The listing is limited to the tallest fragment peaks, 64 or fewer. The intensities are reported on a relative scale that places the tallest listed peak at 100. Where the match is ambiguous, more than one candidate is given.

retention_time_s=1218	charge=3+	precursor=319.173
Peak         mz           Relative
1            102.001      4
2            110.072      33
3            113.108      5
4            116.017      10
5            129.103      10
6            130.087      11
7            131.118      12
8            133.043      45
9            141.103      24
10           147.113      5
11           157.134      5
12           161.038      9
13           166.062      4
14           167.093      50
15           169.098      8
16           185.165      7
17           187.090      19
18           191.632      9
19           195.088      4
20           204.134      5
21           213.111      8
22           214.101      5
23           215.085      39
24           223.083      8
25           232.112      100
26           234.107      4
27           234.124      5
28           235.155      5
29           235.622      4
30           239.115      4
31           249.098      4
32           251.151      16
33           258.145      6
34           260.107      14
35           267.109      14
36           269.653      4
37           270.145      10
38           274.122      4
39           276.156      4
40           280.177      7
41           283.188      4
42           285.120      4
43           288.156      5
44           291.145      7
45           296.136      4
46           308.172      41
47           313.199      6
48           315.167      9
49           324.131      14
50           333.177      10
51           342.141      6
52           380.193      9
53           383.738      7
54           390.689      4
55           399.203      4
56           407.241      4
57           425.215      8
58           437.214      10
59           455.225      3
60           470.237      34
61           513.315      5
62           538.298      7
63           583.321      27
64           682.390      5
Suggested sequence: LC[+57.0215]VLH[+57.0215]EK (prob. 50%) / LC[+57.0215]VLHE[+57.0215]K (prob. 20%)
These differ only in where the modification sits.
Neutral mass: 954.497 Da
Labelled peaks, taking the likeliest candidate: C(cam) immonium at 133.043 | y3 at 470.237 | H immonium at 110.072 | y4 at 583.321 | y1-NH3 at 130.087 | y1-H2O at 129.103 | y2-H2O at 258.145 | y1 at 147.113 | y5 at 682.390 | y3^2 at 235.622 | y2 at 276.156 | b2 at 274.122

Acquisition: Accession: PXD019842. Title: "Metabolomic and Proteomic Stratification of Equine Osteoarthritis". The specimen is from Equus caballus. Conditions of this sample: material: synovial fluid; extract: native (no depletion). Enzyme used for proteolysis: trypsin. Instrument | Q Exactive.